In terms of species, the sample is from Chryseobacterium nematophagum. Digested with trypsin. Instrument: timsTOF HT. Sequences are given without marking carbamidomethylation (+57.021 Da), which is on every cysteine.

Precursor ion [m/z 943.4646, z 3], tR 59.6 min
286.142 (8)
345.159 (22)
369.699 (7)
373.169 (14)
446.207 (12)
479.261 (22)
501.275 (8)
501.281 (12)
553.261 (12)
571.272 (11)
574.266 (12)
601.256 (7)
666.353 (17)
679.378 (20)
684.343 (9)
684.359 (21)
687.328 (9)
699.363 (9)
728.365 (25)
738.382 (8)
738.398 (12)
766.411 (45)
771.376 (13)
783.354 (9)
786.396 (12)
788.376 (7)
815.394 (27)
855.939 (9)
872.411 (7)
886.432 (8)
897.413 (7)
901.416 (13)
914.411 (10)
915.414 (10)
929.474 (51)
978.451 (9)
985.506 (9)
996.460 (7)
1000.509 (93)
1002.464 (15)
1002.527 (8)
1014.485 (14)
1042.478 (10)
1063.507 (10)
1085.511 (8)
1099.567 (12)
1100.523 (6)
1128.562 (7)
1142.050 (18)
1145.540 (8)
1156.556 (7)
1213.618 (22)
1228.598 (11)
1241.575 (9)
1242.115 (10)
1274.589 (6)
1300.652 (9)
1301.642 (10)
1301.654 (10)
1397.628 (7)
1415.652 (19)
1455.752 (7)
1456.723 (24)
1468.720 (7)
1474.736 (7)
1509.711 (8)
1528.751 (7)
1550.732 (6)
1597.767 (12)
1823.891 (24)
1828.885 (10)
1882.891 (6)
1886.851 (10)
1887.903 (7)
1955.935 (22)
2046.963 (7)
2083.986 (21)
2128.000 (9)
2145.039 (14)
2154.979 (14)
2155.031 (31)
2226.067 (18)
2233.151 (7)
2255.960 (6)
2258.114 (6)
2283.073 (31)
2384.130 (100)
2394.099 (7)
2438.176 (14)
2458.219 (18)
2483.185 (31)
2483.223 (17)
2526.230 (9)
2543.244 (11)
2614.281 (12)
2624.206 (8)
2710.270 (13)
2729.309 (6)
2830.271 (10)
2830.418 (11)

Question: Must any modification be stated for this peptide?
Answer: No modification to report.

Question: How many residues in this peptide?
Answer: Length: 27 residues.

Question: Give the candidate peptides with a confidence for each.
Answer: DVASPTIMGLDSNNLSNVAYSSIFANK
Match confidence: near certain

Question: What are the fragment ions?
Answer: y4 (479.261), y6 (679.378), y7 (766.411), y8 (929.474), y9 (1000.509), y10 (1099.567), y11 (1213.618), y12 (1300.652), y20 (2145.039), y21 (2258.114), y23++ (1228.598), y24 (2543.244), y25 (2614.281), b3 (286.142), b4 (373.169), b6 (571.272), b7 (684.359), b8 (815.394), b9 (872.411), b10 (985.506), b11 (1100.523), b14 (1415.652), b15 (1528.751), b18 (1828.885), y16-H2O++ (855.939), y20-NH3 (2128.000), y23-H2O (2438.176), y24-NH3 (2526.230), b6-H2O (553.261), b7-H2O (666.353), b14-H2O (1397.628), b16-H2O (1597.767), b19-NH3 (1882.891), y12 M+1 (1301.654)

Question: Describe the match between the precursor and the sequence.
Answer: Against the calculated m/z of 943.4639, the error is +0.8 ppm.

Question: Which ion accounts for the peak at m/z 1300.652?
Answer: m/z: 1300.652 | Ion: y12 | Description: the last 12 residues (SNVAYSSIFANK), charge 1+

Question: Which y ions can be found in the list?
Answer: y4, y6, y7, y8, y9, y10, y11, y12, y20, y21, y23, y24 and y25.